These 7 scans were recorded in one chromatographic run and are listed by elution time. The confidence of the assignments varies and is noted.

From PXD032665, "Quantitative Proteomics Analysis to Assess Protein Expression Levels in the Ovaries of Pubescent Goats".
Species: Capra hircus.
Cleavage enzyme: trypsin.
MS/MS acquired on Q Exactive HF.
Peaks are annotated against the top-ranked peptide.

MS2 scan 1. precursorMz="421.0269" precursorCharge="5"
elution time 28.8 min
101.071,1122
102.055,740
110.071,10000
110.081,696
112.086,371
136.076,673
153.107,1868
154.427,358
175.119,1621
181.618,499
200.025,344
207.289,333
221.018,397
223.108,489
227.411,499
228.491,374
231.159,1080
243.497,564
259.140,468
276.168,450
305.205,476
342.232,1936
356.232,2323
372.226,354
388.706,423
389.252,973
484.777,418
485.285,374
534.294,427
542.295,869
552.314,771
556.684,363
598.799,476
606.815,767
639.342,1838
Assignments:
- 175.119: y1
- 276.168: y2
- 389.252: y3
- 552.314: y4
- 639.342: y5
- 388.706: y6^2+
- 231.159: b1^2+
- 356.232: b3^2+
- 484.777: b5^2+
- 542.295: b6^2+
- 606.815: b7^2+
- 259.140: y2-17
- 372.226: y3-17
- 534.294: y4-18
- 101.071: Q immonium
- 102.055: E immonium
- 110.071: H immonium
- 112.086: R-17 immonium
- 136.076: Y immonium
Assignment: (+304.21)-RIHQEN(+0.98)ELHSYLTR
Certainty: 85%
Competing matches: (+304.21)-RIHQ(+0.98)ENELHSYLTR - 5%

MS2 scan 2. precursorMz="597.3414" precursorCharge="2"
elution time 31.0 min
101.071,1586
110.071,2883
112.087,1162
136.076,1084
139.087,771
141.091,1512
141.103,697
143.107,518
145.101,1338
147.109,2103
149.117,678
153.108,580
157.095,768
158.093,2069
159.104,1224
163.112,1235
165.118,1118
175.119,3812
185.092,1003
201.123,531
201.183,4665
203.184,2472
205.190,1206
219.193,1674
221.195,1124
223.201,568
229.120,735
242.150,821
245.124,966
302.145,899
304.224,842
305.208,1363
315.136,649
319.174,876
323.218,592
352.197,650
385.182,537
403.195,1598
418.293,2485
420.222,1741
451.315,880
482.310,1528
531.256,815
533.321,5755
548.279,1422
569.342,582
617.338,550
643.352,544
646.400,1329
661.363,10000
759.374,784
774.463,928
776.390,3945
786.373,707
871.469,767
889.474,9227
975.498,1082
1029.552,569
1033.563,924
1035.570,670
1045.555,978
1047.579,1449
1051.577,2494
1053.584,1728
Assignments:
- 175.119: y1
- 319.174: y3
- 420.222: y4
- 548.279: y5
- 661.363: y6
- 776.390: y7
- 418.293: b1
- 533.321: b2
- 646.400: b3
- 774.463: b4
- 158.093: y1-17
- 245.124: y2-17
- 302.145: y3-17
- 403.195: y4-17
- 531.256: y5-17
- 643.352: y6-18
- 759.374: y7-17
- 101.071: Q immonium
- 112.087: R-17 immonium
Assignment: (+304.21)-LN(+0.98)LQTGSR
Certainty: 99%
Competing matches: none

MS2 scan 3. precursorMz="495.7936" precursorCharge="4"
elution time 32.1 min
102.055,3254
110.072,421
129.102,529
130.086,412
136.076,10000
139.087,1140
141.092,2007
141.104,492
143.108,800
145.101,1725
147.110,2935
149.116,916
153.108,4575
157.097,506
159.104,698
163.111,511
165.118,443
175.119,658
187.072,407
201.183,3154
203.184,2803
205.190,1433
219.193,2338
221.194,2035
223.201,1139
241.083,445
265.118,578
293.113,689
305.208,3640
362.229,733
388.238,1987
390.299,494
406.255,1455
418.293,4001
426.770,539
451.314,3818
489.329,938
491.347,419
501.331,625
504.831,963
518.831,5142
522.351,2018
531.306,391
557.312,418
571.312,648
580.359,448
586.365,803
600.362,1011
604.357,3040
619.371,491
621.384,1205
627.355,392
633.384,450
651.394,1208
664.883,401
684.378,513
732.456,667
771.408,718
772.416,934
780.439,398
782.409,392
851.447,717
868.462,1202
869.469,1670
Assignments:
- 451.314: y1
- 522.351: y2
- 651.394: y3
- 780.439: y4
- 418.293: b1
- 489.329: b2
- 604.357: b3
- 518.831: b4^2+
- 600.362: b5^2+
- 664.883: b6^2+
- 633.384: y3-18
- 390.299: a1
- 619.371: int. ADK(+304.21)
- 102.055: E immonium
- 136.076: Y immonium
- 305.208: intact tag
Assignment: (+304.21)-LADK(+304.21)YEEAK(+304.21) via the M+1 peak
Certainty: 99%
Competing matches: none

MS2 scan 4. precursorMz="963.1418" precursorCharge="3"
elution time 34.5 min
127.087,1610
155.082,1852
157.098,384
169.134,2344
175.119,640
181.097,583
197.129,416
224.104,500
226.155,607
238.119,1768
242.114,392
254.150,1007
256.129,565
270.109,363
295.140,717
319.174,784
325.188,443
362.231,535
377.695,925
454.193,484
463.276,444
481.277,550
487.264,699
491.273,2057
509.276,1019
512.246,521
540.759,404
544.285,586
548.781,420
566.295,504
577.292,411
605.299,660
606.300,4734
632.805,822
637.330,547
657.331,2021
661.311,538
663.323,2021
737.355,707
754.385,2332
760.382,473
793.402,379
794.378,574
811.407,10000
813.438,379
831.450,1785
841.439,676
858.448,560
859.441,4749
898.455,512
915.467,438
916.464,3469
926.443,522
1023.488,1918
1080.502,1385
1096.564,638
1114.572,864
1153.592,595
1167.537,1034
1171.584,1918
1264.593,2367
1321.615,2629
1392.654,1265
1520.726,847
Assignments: nothing assigned
Assignment: no reliable match

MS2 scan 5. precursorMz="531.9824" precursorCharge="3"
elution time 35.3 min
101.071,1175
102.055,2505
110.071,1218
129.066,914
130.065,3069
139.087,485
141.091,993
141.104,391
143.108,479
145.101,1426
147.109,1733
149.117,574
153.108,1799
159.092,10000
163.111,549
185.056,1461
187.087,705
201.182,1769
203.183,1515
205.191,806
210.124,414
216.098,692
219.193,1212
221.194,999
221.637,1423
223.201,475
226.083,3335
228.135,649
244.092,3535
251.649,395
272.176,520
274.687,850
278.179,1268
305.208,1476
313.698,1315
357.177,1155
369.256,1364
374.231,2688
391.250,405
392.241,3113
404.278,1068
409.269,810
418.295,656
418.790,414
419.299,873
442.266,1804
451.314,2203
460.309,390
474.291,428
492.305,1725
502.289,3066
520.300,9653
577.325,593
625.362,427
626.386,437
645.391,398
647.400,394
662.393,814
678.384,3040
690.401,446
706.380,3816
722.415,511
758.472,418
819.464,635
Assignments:
- 451.314: y1
- 625.362: y2
- 722.415: y3
- 520.300: y6^2+
- 442.266: b1
- 221.637: b1^2+
- 278.179: b2^2+
- 626.386: b3
- 313.698: b3^2+
- 110.071: H immonium
- 305.208: intact tag
Assignment: (+304.21)-HIAVFPC(+71.04)K(+304.21)
Certainty: 90%
Competing matches: none

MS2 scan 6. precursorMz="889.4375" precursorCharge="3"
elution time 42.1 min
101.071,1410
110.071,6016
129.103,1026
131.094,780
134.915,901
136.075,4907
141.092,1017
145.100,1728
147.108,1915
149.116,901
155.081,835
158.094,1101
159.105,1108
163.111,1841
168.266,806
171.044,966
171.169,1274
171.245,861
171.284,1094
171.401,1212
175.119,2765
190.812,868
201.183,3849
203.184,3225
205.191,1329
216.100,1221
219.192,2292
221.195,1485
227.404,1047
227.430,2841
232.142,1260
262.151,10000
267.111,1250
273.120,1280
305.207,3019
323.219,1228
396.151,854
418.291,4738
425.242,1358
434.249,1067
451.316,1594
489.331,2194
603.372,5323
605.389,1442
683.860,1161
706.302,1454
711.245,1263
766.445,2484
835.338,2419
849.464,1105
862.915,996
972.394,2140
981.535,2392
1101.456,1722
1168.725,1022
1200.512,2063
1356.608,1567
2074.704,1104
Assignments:
- 175.119: y1
- 262.151: y2
- 706.302: y6
- 835.338: y7
- 972.394: y8
- 1101.456: y9
- 1200.512: y10
- 1356.608: y12
- 418.291: b1
- 489.331: b2
- 603.372: b3
- 766.445: b4
- 981.535: b6
- 158.094: y1-17
- 849.464: b5-18
- 267.111: int. EH
- 273.120: int. SQG
- 396.151: int. EHE
- 101.071: Q immonium
- 110.071: H immonium
- 136.075: Y immonium
Assignment: (+304.21)-LANYTNLSQGVVEHEEAEDSR via the M+1 peak
Certainty: 99%
Competing matches: none

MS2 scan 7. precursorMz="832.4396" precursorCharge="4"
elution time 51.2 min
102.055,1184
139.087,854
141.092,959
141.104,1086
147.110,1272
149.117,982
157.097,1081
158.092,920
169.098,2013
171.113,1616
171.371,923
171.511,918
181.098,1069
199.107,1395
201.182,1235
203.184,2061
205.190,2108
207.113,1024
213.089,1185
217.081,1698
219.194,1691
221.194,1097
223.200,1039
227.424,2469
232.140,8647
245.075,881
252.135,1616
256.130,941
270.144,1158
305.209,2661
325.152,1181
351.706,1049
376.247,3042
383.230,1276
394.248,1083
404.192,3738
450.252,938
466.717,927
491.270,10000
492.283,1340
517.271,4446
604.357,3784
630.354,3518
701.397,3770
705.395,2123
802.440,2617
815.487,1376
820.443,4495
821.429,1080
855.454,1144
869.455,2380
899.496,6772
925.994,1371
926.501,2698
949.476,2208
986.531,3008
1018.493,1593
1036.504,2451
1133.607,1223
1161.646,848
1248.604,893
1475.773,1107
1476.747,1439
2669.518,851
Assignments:
- 232.140: y2
- 404.192: y4
- 517.271: y5
- 630.354: y6
- 701.397: y7
- 802.440: y8
- 899.496: y9
- 450.252: y9^2+
- 986.531: y10
- 1133.607: y11
- 1475.773: y15
- 376.247: b1
- 491.270: b2
- 604.357: b3
- 705.395: b4
- 820.443: b5
- 949.476: b6
- 1036.504: b7
- 1248.604: b9
- 869.455: b11^2+
- 925.994: b12^2+
- 158.092: y1-17
- 1018.493: b7-18
- 141.104: int. PA-28
- 169.098: int. PA
- 171.113: int. LG
- 181.098: int. PT-18
- 199.107: int. PT
- 213.089: int. PD
- 217.081: int. TD
- 245.075: int. DE
- 252.135: int. PTA-18
- 256.130: int. PAS
- 270.144: int. PTA
- 383.230: int. PTAL
- 815.487: int. PDGK(+304.21)L
- 102.055: E immonium
- 305.209: intact tag
- 926.501: b12^2+ 13C
Assignment: (+304.21)-ADITDESPDGK(+304.21)LPASSFSPTALLGDGR via the M+1 peak
Certainty: 99%
Competing matches: none